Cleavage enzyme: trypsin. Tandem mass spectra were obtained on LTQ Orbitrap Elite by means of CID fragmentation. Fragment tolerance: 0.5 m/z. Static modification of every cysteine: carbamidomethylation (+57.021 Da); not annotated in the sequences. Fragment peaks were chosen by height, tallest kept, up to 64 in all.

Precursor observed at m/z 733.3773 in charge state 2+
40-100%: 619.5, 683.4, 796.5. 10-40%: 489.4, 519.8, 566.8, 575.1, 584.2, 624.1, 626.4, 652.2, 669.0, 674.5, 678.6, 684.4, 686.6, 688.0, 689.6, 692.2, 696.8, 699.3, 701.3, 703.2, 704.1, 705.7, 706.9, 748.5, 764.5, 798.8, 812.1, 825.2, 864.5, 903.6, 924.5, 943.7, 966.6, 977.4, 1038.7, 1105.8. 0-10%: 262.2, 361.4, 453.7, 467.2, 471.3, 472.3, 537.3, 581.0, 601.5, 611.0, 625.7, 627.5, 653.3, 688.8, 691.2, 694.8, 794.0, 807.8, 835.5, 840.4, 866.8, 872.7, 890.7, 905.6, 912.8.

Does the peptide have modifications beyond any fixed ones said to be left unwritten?
No, nothing to report.

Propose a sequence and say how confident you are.
EVAQNQLGHQVSR (prob. 99%)

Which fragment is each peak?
{"y2+": 262.2, "y3+": 361.4, "y4-H2O+": 471.3, "y4+": 489.4, "y9++": 519.8, "y11++": 619.5, "y5+": 626.4, "y5+ M+1": 627.5, "b6-H2O+": 652.2, "y12++": 669.0, "y6+": 683.4, "y6+ M+1": 684.4, "y7+": 796.5, "b8+": 840.4, "y8+": 924.5, "b9+": 977.4, "y9+": 1038.7}